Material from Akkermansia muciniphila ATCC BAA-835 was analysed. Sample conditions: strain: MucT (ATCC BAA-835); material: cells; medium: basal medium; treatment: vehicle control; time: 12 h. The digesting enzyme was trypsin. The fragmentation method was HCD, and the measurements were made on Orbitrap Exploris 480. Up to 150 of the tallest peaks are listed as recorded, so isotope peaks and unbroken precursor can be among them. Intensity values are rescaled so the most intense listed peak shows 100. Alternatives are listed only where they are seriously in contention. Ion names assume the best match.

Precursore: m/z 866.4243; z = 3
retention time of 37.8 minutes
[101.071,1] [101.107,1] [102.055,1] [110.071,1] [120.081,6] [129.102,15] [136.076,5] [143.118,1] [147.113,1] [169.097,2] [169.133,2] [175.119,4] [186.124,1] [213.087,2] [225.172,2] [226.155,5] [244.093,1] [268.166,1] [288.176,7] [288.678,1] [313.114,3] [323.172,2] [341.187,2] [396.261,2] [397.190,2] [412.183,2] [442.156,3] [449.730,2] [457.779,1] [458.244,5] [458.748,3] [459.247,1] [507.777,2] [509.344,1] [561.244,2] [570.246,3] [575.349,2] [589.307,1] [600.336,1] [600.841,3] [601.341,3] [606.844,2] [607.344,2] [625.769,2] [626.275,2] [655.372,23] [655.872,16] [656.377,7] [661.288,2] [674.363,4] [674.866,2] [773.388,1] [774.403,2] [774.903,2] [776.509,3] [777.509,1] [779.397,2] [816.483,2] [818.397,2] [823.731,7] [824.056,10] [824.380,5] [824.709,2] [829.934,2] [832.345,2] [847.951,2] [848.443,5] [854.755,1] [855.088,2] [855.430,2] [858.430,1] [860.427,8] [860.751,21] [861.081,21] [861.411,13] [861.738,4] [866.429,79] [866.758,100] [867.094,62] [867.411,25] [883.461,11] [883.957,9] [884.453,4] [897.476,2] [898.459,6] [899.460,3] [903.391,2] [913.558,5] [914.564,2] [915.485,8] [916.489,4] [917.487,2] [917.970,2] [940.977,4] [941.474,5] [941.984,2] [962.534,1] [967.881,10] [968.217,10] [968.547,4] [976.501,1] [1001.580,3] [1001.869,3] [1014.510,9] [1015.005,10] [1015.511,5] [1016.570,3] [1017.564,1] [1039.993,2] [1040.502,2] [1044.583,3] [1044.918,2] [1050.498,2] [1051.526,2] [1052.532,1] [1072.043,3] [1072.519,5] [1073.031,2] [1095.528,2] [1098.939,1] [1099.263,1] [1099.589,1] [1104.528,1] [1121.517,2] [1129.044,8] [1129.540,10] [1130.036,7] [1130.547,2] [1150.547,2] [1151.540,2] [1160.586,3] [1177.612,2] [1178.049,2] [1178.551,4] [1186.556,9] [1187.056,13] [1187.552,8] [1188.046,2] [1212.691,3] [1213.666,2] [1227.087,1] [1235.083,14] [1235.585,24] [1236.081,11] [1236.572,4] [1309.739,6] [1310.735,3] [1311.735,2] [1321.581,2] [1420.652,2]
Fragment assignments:
- y1, 175.119
- y4, 575.349
- y4++, 288.176
- y7, 915.485
- y7++, 458.244
- y8++, 507.777
- y9, 1177.612
- y9++, 589.307
- y11++, 674.363
- y13++, 774.403
- y14++, 847.951
- y15++, 883.461
- y16++, 940.977
- y17++, 1014.510
- y19++, 1129.044
- y20++, 1186.556
- y21++, 1235.083
- b2, 226.155
- b3, 341.187
- b5, 570.246
- b7, 832.345
- b8, 903.391
- b10++, 561.244
- b11++, 625.769
- b12, 1321.581
- b12++, 661.288
- b13, 1420.652
- y7-H2O, 897.476
- y7-NH3, 898.459
- y7-NH3++, 449.730
- y9-NH3, 1160.586
- y20-NH3++, 1178.049
- b3-H2O, 323.172
- a1, 101.107
- p-H2O+++, 860.427
- p-NH3+++, 860.751
- int PD, 213.087
- int QD, 244.093
- int PDND, 442.156
- immonium Q, 101.071
- immonium E, 102.055
- immonium F, 120.081
- immonium Y, 136.076
- y4++ isotope, 288.678
- y7++ isotope, 458.748
- y7++ 2nd isotope, 459.247
- b11++ isotope, 626.275
- y11++ isotope, 674.866
- y13++ isotope, 774.903
- p-NH3+++ isotope, 861.081
- p-NH3+++ 2nd isotope, 861.411
- p-NH3+++ 3rd isotope, 861.738
- y15++ isotope, 883.957
- y15++ 2nd isotope, 884.453
- y7-NH3 isotope, 899.460
- y7 isotope, 916.489
- y7 2nd isotope, 917.487
- y16++ isotope, 941.474
- y16++ 2nd isotope, 941.984
- y17++ isotope, 1015.005
- y17++ 2nd isotope, 1015.511
- y19++ isotope, 1129.540
- y19++ 2nd isotope, 1130.036
- y19++ 3rd isotope, 1130.547
- y20-NH3++ isotope, 1178.551
- y20++ isotope, 1187.056
- y20++ 2nd isotope, 1187.552
- y20++ 3rd isotope, 1188.046
- y21++ isotope, 1235.585
- y21++ 2nd isotope, 1236.081
Proposed sequence: KPDNDFDAFAEAVYVPQDMIRR [confident, 99%]
Chemical formula: C115H173N31O36S; Error: +5.0 ppm; Source protein: Transcription termination factor Rho (rho, B2UQ10); Protein positions: 310-331; Neutral mass: 2596.251 Da; Order taken from the database: N4-D5, P16-D18, M19-R21